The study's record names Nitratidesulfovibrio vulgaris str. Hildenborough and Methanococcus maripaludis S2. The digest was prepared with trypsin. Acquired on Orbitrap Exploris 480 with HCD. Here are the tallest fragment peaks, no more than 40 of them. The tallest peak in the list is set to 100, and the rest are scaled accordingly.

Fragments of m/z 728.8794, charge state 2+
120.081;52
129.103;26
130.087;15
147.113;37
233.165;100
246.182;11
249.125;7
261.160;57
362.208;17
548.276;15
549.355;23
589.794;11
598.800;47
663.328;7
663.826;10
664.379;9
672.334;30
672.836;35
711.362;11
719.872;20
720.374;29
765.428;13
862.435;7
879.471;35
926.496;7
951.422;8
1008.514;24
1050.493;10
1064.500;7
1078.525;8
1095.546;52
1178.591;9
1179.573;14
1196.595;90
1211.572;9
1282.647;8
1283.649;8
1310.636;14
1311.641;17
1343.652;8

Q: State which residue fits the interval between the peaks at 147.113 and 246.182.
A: Subtraction gives 99.069, which matches the residue mass of valine (V) (99.068).

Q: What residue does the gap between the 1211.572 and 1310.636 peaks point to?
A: The gap amounts to 99.064; the matching residue is valine (V) at residue mass 99.068.

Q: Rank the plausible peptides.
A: LFTSENTDRFVK, 0.99

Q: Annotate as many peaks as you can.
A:
| m/z | ion |
|---|---|
| 120.081 | imm F |
| 129.103 | y1-H2O |
| 130.087 | y1-NH3 |
| 147.113 | y1 |
| 233.165 | a2 |
| 246.182 | y2 |
| 249.125 | FT internal |
| 261.160 | b2 |
| 362.208 | b3 |
| 548.276 | y9++ |
| 549.355 | y4 |
| 589.794 | y10-H2O++ |
| 598.800 | y10++ |
| 663.328 | y11-H2O++ |
| 663.826 | y11-NH3++ |
| 664.379 | y5 |
| 672.334 | y11++ |
| 672.836 | y11++ 13C |
| 719.872 | parent-H2O++ |
| 720.374 | parent-H2O++ 13C |
| 765.428 | y6 |
| 879.471 | y7 |
| 1008.514 | y8 |
| 1064.500 | b9 |
| 1078.525 | y9-NH3 |
| 1095.546 | y9 |
| 1178.591 | y10-H2O |
| 1179.573 | y10-NH3 |
| 1196.595 | y10 |
| 1211.572 | b10 |
| 1282.647 | a11 |
| 1283.649 | a11 13C |
| 1310.636 | b11 |
| 1311.641 | b11 13C |
| 1343.652 | y11 |

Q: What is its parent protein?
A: HEAT repeat protein (MMP1033, Q6LYF8, Methanococcus maripaludis), residues 242 to 253.

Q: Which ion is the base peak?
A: The peak at m/z 233.165 is a2: the first 2 residues (LF), charge 1+, minus CO.